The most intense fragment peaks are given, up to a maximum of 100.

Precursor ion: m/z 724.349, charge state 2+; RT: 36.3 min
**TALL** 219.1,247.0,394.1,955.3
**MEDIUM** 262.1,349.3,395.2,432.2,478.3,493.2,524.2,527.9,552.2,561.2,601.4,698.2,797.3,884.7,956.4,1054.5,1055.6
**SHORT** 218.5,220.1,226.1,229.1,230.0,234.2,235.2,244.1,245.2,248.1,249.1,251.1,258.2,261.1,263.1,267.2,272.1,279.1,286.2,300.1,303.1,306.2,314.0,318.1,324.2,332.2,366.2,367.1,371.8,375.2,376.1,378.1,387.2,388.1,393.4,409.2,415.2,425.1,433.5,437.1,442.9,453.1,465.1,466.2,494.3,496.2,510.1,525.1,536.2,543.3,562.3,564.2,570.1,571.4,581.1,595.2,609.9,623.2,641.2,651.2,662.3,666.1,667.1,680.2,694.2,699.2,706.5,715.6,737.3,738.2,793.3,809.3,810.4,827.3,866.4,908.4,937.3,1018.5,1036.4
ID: DMFVASVHEGLDK
Assignment confidence: confident
Molecular formula: C63H98N16O21S
Calculated monoisotopic mass: 1446.6813 Da
Share of listed intensity explained: 64%
Backbone bonds with an ion: 10 of 12
From protein: Protein LiaH (liaH, O32201)
Residues: 8-20
Observed mass: 1446.683 Da
Stretches of unproven order: D1-M2, D12-K13
Identified fragments:
b2	247.0
a2	219.1
y9	955.3
b3	394.1
y6	698.2
y10	1054.5
y9 isotope	956.4
y5	561.2
y4	432.2
b3 isotope	395.2
y10 isotope	1055.6
y7	797.3
y9++	478.3
y11++	601.4
b4	493.2
y2	262.1
y10++	527.9
y6 isotope	699.2
a6	623.2
y5 isotope	562.3
a4	465.1
y4-NH3	415.2
b6	651.2
b3-H2O	376.1
y2-H2O	244.1
y8-H2O	866.4
y3	375.2
y10-H2O	1036.4
b5	564.2
a5	536.2
b2-H2O	229.1

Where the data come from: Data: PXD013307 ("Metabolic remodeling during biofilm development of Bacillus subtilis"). The sample was taken from Bacillus subtilis subsp. subtilis NCIB 3610 = ATCC 6051 = DSM 10. Sample conditions: strain: NCIB 3610; material: pellicle biofilm cells; time: 32 h. Digestion protease: trypsin. Peptides were fragmented with HCD. Fragment tolerance: 0.5 m/z.